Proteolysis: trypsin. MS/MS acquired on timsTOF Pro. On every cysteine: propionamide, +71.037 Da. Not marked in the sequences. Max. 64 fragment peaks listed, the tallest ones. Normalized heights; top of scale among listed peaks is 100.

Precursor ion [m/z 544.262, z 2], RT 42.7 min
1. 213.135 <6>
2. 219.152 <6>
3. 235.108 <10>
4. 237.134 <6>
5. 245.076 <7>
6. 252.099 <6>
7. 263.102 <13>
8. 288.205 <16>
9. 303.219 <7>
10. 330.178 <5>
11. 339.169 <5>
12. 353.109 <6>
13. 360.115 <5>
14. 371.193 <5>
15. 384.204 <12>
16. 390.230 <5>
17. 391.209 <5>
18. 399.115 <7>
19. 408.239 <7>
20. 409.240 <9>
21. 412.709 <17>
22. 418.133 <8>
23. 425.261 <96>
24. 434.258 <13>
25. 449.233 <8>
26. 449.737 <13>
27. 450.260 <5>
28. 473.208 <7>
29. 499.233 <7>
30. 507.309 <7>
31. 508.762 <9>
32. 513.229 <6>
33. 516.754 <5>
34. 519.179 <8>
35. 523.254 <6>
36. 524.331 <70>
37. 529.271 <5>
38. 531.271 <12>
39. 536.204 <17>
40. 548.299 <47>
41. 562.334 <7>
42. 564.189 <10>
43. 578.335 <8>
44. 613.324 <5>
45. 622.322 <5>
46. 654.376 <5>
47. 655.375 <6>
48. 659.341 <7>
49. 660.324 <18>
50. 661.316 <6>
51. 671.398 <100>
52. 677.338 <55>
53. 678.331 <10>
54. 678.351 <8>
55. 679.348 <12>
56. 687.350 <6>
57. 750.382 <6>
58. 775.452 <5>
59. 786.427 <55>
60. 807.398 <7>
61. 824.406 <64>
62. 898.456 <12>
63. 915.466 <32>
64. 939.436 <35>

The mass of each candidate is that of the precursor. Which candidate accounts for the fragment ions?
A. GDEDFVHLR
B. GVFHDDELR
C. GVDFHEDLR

Answer: A, GDEDFVHLR. Matched ions (b and y): 7 for A, 1 for B and 1 for C.

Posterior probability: 99%
Ions assigned: 288.205 (y2) | 425.261 (y3) | 524.331 (y4) | 671.398 (y5) | 786.427 (y6) | 915.466 (y7) | 564.189 (b5) | 408.239 (y3-NH3) | 507.309 (y4-NH3) | 654.376 (y5-NH3) | 449.233 (y7-H2O++) | 399.115 (b4-H2O) | 235.108 (int DF-CO) | 237.134 (int VH) | 245.076 (int DE) | 263.102 (int DF) | 384.204 (int FVH) | 499.233 (int DFVH)